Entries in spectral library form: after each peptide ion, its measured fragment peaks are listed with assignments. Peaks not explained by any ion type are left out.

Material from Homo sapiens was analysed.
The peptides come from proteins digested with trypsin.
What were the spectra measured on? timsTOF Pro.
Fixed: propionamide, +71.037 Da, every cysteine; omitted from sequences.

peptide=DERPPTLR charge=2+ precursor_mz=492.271
373.1869 9 a3
384.1507 3 b3-NH3
401.1816 7 b3
480.2284 7 b4-H2O
486.3050 10 y4
566.3301 3 y5-NH3
583.3560 50 y5
668.3326 9 a6
678.3179 4 b6-H2O
696.3309 10 b6
722.4331 7 y6-NH3
739.4467 5 y6
781.4232 4 a7
809.4135 4 b7
868.5021 30 y7
983.5292 100 prec
P(correct): 0.99

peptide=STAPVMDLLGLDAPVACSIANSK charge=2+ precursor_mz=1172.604
419.2205 1 y4
456.2533 3 b5
459.2262 1 int. VMDL
532.3178 2 y5
587.2800 2 b6
619.3411 3 y6
702.3130 5 b7
793.3862 4 y7
815.3904 6 b8
864.4233 11 y8
910.4733 2 b9-H2O
928.4801 4 b9
945.4777 2 y9-H2O
967.4943 4 b10-H2O
985.5073 4 b10
1060.5402 14 y10
1080.5793 4 b11-H2O
1098.5792 9 b11
1131.5758 4 y11
1213.6290 3 b12
1246.6030 3 y12
1247.6078 3 y12 iso1
1284.6515 2 b13
1285.6481 3 b13 iso1
1359.6808 3 y13
1416.7211 2 y14
2085.0781 21 y20
2156.0945 7 y21
2344.1790 100 prec
P(correct): 0.99